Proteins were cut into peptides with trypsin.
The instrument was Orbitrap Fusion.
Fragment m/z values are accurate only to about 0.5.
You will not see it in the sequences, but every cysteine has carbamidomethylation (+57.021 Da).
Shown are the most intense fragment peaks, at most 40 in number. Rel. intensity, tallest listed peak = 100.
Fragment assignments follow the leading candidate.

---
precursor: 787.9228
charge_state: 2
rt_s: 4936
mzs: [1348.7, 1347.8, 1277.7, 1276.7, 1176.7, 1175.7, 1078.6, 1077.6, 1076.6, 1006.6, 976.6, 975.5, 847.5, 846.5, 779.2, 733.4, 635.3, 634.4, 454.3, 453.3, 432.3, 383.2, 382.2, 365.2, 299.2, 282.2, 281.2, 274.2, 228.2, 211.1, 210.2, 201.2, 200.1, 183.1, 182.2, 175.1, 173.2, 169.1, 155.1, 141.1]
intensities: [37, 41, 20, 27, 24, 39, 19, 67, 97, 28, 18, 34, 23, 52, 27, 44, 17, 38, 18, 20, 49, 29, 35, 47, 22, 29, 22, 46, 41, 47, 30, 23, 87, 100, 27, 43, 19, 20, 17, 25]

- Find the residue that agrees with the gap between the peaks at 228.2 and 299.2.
  The spacing of 71.0 matches alanine (A), whose residue mass is 71.0.

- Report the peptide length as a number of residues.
  It contains 15 residues.

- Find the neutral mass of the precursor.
  Take the m/z, subtract 1.00728, multiply what remains by 2, and you get 1573.831 Da.

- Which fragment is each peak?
  175.1	y1
432.3	y4
634.4	y6
733.4	y7
846.5	y8
975.5	y9
1076.6	y10
1175.7	y11
1276.7	y12
1347.8	y13
228.2	b2
299.2	b3
210.2	b2-H2O
211.1	b2-NH3
281.2	b3-H2O
282.2	b3-NH3
382.2	b4-H2O
200.1	a2
779.2	precursor-H2O++
635.3	y6 13C
847.5	y8 13C
976.6	y9 13C
1077.6	y10 13C
1176.7	y11 13C
1277.7	y12 13C
1348.7	y13 13C

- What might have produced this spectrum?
  1. QVATVTELVSDAVSR	99%